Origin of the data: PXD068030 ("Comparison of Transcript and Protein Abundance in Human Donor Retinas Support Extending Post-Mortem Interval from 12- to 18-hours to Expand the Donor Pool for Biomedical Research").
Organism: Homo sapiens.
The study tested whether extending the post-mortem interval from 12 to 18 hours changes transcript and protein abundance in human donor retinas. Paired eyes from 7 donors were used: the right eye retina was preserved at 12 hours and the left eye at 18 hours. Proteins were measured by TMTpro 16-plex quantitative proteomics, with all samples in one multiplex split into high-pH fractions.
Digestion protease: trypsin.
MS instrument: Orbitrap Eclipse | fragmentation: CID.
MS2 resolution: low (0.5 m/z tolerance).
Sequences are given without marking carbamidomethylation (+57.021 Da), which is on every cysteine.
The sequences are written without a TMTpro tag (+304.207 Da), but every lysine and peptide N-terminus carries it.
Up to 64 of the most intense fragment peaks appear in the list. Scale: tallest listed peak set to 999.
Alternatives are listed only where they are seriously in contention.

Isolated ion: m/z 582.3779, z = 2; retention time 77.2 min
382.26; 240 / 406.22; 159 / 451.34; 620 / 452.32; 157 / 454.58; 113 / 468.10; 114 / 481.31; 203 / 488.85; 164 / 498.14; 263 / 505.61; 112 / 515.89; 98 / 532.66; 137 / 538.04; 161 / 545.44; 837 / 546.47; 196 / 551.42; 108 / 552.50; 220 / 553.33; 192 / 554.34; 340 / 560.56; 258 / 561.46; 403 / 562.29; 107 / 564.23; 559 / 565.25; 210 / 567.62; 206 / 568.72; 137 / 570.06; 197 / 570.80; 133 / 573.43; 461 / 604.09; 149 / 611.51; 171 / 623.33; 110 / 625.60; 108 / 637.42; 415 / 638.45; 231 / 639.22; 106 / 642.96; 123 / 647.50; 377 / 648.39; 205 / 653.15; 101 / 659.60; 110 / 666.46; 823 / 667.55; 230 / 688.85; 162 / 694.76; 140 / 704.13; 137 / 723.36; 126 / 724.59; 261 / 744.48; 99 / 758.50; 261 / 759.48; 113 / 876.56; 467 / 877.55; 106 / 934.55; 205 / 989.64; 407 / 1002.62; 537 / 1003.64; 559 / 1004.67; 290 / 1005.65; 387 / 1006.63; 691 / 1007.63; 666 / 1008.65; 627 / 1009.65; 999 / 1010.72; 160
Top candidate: TFLPLLR (0.95)
Modifications: only the fixed ones; Precursor error: +1.2 ppm; From protein: 17-beta-hydroxysteroid dehydrogenase type 2 (HSD17B2, P37059); Species: Homo sapiens; Neutral mass: 1162.741 Da
Explained peaks: {"406.22": "b_1", "481.31": "y_4-NH3", "553.33": "b_2", "573.43": "precursor-H2O^2", "611.51": "y_5", "666.46": "b_3", "667.55": "b_3+i", "758.50": "y_6", "759.48": "y_6+i", "876.56": "b_5", "877.55": "b_5+i", "989.64": "b_6"}